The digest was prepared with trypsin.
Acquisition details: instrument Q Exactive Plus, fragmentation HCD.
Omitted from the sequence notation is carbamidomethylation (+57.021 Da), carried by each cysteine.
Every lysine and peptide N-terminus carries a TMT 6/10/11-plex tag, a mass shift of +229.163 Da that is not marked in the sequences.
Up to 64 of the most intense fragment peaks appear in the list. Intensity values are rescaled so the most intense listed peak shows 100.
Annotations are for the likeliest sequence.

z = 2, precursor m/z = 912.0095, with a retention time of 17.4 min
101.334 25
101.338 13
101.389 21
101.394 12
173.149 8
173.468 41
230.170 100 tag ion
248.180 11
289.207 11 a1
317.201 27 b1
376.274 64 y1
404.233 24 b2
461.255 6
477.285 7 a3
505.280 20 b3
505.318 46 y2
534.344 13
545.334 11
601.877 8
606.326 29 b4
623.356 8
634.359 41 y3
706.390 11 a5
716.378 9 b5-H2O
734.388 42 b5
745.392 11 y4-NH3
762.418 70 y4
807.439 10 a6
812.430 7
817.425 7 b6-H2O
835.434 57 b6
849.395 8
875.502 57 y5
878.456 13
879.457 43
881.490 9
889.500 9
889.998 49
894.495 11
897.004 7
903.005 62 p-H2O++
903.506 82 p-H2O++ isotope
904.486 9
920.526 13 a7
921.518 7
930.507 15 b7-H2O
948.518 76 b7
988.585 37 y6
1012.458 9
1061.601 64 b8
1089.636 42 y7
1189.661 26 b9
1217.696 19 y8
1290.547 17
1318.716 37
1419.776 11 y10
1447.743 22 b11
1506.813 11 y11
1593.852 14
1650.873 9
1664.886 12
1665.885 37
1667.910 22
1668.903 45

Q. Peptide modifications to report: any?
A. Nope.

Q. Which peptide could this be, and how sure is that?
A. SSTTQTLIQEEK
ID confidence: almost certain
Alternatives: none in contention

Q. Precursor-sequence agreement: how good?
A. m/z calculated: 912.0118. Resulting error: -2.5 ppm.

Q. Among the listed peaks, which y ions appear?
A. y1, y2, y3, y4, y5, y6, y7, y8, y10 and y11.